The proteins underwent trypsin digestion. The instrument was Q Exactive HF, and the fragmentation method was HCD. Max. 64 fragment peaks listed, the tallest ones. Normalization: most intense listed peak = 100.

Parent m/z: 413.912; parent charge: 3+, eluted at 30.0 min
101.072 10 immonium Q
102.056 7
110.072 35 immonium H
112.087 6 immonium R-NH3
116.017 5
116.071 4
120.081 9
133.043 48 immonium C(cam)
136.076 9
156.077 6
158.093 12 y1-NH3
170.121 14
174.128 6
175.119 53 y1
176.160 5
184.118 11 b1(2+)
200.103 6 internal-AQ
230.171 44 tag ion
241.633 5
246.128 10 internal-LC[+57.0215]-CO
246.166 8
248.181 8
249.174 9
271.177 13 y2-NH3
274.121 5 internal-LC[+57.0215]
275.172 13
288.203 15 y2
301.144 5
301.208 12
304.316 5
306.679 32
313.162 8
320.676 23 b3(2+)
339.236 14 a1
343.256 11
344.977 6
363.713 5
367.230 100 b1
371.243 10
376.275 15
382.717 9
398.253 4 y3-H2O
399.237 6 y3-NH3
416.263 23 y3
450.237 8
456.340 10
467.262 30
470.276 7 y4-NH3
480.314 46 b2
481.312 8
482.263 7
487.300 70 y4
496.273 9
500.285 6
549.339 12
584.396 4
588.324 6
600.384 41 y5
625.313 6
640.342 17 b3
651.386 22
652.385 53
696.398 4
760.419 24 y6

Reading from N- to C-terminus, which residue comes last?
Arginine, R.

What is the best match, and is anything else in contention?
[+229.1629]-HLC[+57.0215]LAQLR
Confidence: confident, 99%

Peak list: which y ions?
y1, y2, y3, y4, y5 and y6.